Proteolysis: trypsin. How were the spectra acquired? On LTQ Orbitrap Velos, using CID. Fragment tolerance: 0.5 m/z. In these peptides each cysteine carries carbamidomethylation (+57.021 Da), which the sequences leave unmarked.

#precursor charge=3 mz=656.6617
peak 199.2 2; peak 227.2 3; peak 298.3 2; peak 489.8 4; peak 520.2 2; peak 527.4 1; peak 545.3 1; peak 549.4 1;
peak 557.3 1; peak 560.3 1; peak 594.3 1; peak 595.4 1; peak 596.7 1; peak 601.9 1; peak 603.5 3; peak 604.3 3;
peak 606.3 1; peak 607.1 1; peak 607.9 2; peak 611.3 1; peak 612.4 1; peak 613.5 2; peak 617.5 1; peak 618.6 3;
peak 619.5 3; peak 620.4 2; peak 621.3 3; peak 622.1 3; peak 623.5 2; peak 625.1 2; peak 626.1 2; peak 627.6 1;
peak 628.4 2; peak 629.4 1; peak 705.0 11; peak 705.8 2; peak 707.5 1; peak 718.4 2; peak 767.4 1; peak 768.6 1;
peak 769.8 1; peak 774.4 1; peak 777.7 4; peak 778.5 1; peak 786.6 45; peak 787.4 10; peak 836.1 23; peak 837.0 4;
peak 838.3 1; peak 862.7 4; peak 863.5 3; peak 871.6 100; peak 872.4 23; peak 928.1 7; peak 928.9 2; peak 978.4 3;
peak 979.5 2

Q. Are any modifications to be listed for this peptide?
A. The answer is no.

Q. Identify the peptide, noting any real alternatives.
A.
1) ILAVYSNNDNKESNTSAK 0.99

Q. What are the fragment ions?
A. 978.4 y9, 489.8 y9²⁺, 705.0 y13²⁺, 786.6 y14²⁺, 836.1 y15²⁺, 871.6 y16²⁺, 928.1 y17²⁺, 227.2 b2, 979.5 y9 iso1

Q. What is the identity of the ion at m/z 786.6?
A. m/z 786.6 represents y14²⁺, namely the last 14 residues (YSNNDNKESNTSAK), charge 2+.

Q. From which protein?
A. Interference hedgehog (ihog, Q9VM64), residues 550 to 567.

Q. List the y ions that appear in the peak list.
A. y9, y13, y14, y15, y16 and y17.